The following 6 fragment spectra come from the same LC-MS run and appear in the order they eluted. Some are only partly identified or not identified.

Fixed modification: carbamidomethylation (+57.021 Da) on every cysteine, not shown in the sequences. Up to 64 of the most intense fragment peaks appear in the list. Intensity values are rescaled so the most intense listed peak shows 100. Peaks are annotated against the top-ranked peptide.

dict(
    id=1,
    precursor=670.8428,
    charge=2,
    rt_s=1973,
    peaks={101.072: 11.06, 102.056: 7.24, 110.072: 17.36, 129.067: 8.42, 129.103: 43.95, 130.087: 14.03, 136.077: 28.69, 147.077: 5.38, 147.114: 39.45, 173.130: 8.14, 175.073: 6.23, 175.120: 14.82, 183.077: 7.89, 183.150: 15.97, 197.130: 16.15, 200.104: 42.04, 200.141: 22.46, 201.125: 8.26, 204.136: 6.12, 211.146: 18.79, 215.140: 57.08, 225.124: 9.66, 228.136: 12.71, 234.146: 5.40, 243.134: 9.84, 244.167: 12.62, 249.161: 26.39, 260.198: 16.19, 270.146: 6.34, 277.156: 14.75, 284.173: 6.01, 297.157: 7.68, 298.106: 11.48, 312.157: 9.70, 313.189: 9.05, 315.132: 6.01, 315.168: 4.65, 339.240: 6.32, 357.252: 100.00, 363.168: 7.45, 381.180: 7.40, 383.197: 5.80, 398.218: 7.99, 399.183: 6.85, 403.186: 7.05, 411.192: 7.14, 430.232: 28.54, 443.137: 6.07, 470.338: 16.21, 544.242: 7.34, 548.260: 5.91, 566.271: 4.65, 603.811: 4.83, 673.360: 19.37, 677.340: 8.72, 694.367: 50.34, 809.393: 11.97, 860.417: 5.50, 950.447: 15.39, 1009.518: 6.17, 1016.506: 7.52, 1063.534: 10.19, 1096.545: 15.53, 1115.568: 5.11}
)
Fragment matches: y1 +K = 147.114, y2 +H = 284.173, y3 +N = 398.218, y6 +PAQ = 694.367, y7 +D = 809.393, y9 +SL = 1009.518, y10 +S = 1096.545, b2 +EI = 243.134, y1-H2O = 129.103, y1-NH3 = 130.087, y6-NH3 = 677.340, b2-H2O = 225.124, b3-H2O = 312.157, a1 = 102.056, a2 = 215.140, int(PAQ) = 297.157, int(SSLD) = 403.186, int(PAQNH) = 548.260, immonium Q = 101.072, immonium H = 110.072
Sequence: EISSLDPAQNHK at M+2
Certainty: 99%

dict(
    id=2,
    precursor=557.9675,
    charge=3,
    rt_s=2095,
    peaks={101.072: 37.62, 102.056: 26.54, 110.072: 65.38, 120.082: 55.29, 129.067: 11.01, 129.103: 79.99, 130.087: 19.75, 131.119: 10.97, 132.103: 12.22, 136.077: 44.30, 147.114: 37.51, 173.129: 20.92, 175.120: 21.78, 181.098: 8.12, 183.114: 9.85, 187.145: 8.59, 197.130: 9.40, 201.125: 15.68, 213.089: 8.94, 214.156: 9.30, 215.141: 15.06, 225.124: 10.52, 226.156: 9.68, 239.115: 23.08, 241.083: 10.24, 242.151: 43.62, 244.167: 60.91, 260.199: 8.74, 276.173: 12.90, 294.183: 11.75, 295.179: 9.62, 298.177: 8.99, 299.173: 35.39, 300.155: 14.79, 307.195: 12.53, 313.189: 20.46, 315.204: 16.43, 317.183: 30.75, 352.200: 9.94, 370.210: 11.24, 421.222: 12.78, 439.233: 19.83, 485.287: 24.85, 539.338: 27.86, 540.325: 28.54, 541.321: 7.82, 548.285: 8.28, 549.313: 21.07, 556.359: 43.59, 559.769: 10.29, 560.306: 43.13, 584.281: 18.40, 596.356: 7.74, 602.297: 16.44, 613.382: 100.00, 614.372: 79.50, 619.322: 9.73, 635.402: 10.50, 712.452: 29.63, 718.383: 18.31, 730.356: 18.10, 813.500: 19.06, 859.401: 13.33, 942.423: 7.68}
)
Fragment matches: y1 +K = 147.114, b2 +QI = 242.151, b3 +A = 313.189, b4 +G = 370.210, y1-H2O = 129.103, y1-NH3 = 130.087, b2-NH3 = 225.124, b3-H2O = 295.179, b4-H2O = 352.200, a1 = 101.072, a2 = 214.156, immonium H = 110.072, immonium F = 120.082
Sequence: QIAGRAGRFSAQHGSK at M+1
Certainty: 75%

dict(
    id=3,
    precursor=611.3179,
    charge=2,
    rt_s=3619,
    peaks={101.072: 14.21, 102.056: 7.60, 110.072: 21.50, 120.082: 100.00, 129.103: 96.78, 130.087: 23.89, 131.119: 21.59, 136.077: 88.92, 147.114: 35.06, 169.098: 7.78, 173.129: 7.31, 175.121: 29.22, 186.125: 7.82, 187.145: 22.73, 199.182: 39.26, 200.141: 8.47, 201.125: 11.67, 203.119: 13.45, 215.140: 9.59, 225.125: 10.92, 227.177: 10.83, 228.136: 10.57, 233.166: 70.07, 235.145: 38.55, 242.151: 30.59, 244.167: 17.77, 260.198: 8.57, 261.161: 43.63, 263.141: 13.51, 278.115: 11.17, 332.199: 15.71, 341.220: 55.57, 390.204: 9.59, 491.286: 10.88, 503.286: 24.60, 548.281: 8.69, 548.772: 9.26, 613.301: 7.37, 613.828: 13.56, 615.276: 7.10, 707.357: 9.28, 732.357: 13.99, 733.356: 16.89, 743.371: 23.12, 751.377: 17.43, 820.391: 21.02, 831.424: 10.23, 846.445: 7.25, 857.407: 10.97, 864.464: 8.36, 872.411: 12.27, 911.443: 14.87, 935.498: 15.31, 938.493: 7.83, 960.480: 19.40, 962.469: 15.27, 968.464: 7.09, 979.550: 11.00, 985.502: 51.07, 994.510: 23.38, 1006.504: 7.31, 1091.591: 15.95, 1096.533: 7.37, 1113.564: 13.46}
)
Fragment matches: y1 +K = 147.114, y5 = 503.286, y8 +GGD = 732.357, y9 +V = 831.424, b2 +LF = 261.161, b3 +E = 390.204, y1-H2O = 129.103, y1-NH3 = 130.087, a2 = 233.166, immonium E = 102.056, immonium F = 120.082, y8 M+1 = 733.356
Sequence: LFEVGGDPASTK at M+1
Certainty: 80%

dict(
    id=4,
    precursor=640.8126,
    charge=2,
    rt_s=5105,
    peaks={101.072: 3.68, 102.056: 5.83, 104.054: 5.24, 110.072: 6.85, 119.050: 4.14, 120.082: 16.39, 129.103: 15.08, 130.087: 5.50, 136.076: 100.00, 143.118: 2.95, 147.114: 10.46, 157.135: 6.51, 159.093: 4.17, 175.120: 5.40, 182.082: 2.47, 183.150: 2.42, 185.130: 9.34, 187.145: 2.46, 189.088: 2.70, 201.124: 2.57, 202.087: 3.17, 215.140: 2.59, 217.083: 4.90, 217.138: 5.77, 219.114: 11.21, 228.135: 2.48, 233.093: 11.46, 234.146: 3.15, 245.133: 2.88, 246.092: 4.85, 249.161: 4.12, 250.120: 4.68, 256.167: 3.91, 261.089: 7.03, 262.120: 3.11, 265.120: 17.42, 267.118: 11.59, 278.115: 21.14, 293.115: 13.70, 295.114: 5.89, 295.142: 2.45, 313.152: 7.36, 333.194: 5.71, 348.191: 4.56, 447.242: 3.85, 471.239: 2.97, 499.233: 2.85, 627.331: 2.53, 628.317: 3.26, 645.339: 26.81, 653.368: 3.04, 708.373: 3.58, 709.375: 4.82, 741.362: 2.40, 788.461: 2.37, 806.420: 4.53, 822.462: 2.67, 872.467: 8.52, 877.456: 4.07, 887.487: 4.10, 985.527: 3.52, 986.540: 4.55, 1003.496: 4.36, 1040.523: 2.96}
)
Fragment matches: y1 +K = 147.114, y2 +W = 333.194, y3 +N = 447.242, y5 +PT = 645.339, y8 +GGI = 872.467, b2 +YN = 278.115, y1-H2O = 129.103, y1-NH3 = 130.087, y5-H2O = 627.331, y5-NH3 = 628.317, b2-NH3 = 261.089, a2 = 250.120, int(GGI) = 228.135, int(NM) = 246.092, int(PTN-H2O) = 295.142, int(PTN) = 313.152, int(PTNW) = 499.233, immonium M = 104.054, immonium Y = 136.076, immonium W = 159.093
Sequence: YNMGGIPTNWK
Certainty: 99%

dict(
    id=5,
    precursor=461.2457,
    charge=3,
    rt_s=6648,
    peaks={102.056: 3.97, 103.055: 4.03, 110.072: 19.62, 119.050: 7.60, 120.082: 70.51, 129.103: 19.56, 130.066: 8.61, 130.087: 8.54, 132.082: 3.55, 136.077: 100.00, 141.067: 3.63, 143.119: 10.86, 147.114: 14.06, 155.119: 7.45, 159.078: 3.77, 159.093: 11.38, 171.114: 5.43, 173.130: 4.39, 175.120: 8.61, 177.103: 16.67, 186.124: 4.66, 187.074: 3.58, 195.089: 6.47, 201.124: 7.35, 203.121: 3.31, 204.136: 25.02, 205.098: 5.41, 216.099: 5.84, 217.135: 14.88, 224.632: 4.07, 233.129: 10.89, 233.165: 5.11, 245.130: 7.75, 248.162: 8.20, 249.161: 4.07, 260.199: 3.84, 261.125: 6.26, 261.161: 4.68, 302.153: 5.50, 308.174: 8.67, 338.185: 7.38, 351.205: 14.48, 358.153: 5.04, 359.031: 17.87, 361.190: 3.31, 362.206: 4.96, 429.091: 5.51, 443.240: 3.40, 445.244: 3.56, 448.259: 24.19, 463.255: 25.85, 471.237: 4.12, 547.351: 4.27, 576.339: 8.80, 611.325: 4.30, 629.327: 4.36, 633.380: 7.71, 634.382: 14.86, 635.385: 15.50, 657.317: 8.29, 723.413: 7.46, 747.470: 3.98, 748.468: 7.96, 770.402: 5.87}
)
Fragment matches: y1 +K = 147.114, y2 +G = 204.136, y3 +F = 351.205, y4 +P = 448.259, y4(2+) = 224.632, y5 +Y = 611.325, b2 +LG = 171.114, b3 +H = 308.174, b4 +Y = 471.237, b5 +W = 657.317, b6 +L = 770.402, y1-H2O = 129.103, y1-NH3 = 130.087, y2-H2O = 186.124, a2 = 143.119, a4 = 443.240, a5 = 629.327, int(FG-CO) = 177.103, int(GH) = 195.089, int(FG) = 205.098, int(PF-CO) = 217.135, int(YP-CO) = 233.129, int(PF) = 245.130, int(YP) = 261.125, int(PFG) = 302.153, int(GHY) = 358.153, immonium H = 110.072, immonium F = 120.082, immonium Y = 136.077, immonium W = 159.093
Sequence: LGHYWLYPFGK at M+1
Certainty: 99%

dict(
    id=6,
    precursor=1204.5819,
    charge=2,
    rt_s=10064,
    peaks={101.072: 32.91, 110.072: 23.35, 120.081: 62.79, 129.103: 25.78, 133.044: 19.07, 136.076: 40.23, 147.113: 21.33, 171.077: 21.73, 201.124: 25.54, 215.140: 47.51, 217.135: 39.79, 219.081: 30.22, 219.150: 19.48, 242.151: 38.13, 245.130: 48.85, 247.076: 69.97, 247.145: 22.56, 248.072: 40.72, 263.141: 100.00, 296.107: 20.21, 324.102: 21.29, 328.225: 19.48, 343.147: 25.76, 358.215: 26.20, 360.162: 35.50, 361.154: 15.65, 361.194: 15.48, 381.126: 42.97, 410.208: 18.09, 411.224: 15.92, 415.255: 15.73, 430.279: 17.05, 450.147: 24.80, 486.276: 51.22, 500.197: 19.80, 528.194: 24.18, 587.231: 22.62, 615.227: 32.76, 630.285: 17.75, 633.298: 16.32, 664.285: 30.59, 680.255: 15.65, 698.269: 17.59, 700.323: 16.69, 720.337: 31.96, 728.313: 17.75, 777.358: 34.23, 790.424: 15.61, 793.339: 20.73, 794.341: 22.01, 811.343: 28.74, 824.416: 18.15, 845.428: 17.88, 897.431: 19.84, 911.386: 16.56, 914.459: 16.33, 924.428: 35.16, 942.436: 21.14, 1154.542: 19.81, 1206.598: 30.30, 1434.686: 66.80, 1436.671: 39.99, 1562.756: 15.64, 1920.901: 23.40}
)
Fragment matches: y1 +K = 147.113, y8 = 911.386, y13 = 1434.686, y14 +Q = 1562.756, b2 +DM = 247.076, b3 +L = 360.162, b7 = 845.428, y1-H2O = 129.103, a2 = 219.081, immonium Q = 101.072, immonium F = 120.081
Sequence: DMLQPFLQPAELIENDDFGSK at M+1
Certainty: 70%

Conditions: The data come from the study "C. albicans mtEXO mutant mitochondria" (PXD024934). Sample source (organism): Candida albicans. Conditions of this sample: material: isolated mitochondria; extract: FASP trypsin digest. Peptides were generated by digestion with trypsin. Acquisition details: instrument LTQ Orbitrap Elite, fragmentation HCD.